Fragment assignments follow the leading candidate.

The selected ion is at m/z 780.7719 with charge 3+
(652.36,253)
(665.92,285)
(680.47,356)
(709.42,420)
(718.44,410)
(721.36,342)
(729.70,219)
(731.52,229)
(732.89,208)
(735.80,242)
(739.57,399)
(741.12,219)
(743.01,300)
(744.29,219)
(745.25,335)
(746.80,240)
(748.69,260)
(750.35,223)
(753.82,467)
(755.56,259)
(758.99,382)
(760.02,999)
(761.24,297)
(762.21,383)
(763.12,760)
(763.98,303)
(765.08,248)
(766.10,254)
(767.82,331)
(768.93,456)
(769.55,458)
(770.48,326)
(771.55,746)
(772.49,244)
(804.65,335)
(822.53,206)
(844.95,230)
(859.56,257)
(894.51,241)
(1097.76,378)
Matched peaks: 731.52 is y7 | 859.56 is y8 | 665.92 is y13++ | 760.02 is y15++ | 844.95 is y17++ | 894.51 is y18++ | 652.36 is b6 | 822.53 is b8 | 709.42 is b7 or y14++ | 1097.76 is b11 or b22++
Proposed peptides:
1. LLNVLVGLTSSPDTAQDVVSAIK - 90%
Mods: none
Calculated mass: 2339.2948 Da
Intensity explained: 25%
Precursor neutral mass: 2339.294 Da
Order taken from the database: L1-L5, G7-L8, T9-S10, S11-A15, D17-K23

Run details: Digestion protease: trypsin. Fragmentation used: CID. Fragments were measured at unit resolution, so match them within 0.5 m/z.